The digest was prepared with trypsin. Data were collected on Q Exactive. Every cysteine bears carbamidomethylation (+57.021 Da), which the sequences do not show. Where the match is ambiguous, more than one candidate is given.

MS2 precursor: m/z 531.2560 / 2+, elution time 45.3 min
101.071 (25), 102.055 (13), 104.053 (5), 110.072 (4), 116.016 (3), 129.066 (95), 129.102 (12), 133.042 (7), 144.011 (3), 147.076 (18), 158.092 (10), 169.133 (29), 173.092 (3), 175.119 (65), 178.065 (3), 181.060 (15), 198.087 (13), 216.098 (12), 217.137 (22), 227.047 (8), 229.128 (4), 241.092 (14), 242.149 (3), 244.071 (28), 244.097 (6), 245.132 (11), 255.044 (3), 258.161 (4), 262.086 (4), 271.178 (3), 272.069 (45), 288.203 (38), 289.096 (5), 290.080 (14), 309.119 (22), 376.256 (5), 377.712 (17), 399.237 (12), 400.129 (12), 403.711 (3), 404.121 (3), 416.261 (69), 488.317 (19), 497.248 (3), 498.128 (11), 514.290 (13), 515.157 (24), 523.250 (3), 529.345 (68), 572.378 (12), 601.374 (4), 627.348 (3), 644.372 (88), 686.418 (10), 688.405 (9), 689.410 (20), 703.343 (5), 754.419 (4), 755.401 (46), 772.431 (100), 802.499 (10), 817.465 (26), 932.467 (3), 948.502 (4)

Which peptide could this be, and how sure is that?
ECQDIQLR
Reliability: secure, 99%

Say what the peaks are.
imm Q 101.071, a1 102.055, imm C(cam) 133.042, y1-17 158.092, y1 175.119, int(IQ) 242.149, a2 262.086, y2-17 271.178, b2-18 272.069, y2 288.203, int(CQ) 289.096, b2 290.080, y6-18^2 377.712, y3-17 399.237, b3-18 400.129, int(CQD) 404.121, y3 416.261, b4-18 515.157, y4 529.345, y5-17 627.348, y5 644.372, y6-18 754.419, y6-17 755.401, y6 772.431, y7 932.467

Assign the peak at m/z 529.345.
m/z 529.345 is assigned as y4, that is, the last 4 residues (IQLR), charge 1+.